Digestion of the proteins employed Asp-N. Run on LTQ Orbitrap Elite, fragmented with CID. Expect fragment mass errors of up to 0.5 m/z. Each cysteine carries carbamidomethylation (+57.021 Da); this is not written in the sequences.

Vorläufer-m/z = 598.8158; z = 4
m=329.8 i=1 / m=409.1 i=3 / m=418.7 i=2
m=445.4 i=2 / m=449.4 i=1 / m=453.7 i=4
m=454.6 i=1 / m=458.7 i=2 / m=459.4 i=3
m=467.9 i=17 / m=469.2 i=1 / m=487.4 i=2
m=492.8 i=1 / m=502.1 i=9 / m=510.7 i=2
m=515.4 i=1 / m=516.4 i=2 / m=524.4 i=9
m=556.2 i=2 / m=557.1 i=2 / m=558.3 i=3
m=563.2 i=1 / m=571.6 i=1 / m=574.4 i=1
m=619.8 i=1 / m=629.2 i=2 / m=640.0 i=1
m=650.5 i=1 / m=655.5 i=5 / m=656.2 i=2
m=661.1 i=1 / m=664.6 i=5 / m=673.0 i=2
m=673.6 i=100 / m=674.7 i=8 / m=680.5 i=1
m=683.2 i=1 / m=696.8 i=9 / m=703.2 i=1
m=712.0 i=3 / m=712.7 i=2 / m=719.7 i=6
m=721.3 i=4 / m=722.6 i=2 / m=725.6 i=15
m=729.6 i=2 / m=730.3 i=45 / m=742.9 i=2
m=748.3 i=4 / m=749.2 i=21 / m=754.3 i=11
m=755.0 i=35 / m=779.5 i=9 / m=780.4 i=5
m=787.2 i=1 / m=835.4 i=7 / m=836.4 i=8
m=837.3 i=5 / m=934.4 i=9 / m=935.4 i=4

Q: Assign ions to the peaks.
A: 467.9 -> b8^2+; 524.4 -> b9^2+; 556.2 -> b5-H2O; 673.6 -> y12^2+; 696.8 -> b18^3+; 721.3 -> b6; 725.6 -> b19^3+; 730.3 -> y13^2+; 779.5 -> y14^2+; 835.4 -> b7; 836.4 -> y15^2+; 934.4 -> b8; 935.4 -> b8 isotope

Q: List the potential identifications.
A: DHSFSFNVIPPRYRLSGLSSL, 0.99